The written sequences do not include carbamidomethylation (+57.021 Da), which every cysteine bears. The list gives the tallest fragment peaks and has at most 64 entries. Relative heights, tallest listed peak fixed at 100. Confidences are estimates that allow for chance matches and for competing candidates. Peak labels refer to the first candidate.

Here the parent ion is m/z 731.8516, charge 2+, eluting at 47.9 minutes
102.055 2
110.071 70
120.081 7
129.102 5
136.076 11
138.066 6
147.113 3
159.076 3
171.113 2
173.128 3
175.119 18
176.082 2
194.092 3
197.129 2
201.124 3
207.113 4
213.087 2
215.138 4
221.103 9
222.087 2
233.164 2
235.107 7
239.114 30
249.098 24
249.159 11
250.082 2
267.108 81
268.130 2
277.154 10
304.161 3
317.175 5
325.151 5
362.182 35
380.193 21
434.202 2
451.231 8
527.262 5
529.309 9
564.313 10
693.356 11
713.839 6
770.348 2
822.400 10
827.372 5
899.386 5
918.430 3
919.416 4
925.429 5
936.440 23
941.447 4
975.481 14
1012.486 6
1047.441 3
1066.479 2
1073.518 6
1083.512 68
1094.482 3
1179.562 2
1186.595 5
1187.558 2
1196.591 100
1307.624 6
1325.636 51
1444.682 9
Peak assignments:
mz,ion
175.119,y1 +R
304.161,y2 +E
451.231,y3 +F
564.313,y4 +I
693.356,y5 +E
822.400,y6 +E
936.440,y7 +N
1083.512,y8 +F
1196.591,y9 +I
1325.636,y10 +E
267.108,b2 +HE
380.193,b3 +I
527.262,b4 +F
770.348,b6 +NE
899.386,b7 +E
434.202,y3-NH3
918.430,y7-H2O
919.416,y7-NH3
1066.479,y8-NH3
1179.562,y9-NH3
1307.624,y10-H2O
249.098,b2-H2O
362.182,b3-H2O
239.114,a2
102.055,Imm-E
110.071,Imm-H
120.081,Imm-F
Ranking:
1. HEIFNEEIFER (confidence 99%)
Modified residues: none | Matched intensity: 76% | From protein: Adenylosuccinate synthetase (SMACR_09309, A0A8S8ZKW7) | Residues: 149-159 | Measured neutral mass: 1461.689 Da | Residues the ladder does not order: none

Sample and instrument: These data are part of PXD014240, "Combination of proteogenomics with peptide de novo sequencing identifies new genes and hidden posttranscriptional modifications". The biological source of the sample is Sordaria macrospora. Sample details: strain: R19027 (wild type); genotype: wild type; genome: PRJNA391581; material: mycelium; time: 7 days; medium: BMM liquid medium; method: trypsin digestion, pH 8. The protease used was trypsin.